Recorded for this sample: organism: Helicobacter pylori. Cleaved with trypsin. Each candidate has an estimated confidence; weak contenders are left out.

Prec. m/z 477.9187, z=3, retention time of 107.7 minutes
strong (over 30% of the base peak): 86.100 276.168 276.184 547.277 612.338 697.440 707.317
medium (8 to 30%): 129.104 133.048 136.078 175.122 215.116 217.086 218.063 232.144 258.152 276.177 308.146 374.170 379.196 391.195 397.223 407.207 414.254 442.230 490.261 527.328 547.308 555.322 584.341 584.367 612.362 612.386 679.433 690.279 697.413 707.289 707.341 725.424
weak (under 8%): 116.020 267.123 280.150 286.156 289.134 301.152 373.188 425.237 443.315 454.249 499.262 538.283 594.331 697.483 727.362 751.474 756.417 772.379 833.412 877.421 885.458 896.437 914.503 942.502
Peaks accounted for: 175.122 = y1, 276.168 = y2, 391.195 = y3, 490.261 = y4, 547.277 = y5, 707.317 = y6, 877.421 = y8, 286.156 = b2, 555.322 = b5, 612.338 = b6, 725.424 = b7, 885.458 = b8, 373.188 = y3-H2O, 374.170 = y3-NH3, 690.279 = y6-NH3, 594.331 = b6-H2O, 258.152 = a2, 527.328 = a5, 697.440 = a7
Assignment: ERGVLGIC[Carbamidomethyl]GVDTR (confidence 99%)
Theoretical neutral mass: 1430.7300 Da | Explained intensity: 49% | Measured neutral mass: 1430.734 Da | Order taken from the database: E1-R2, G3-L5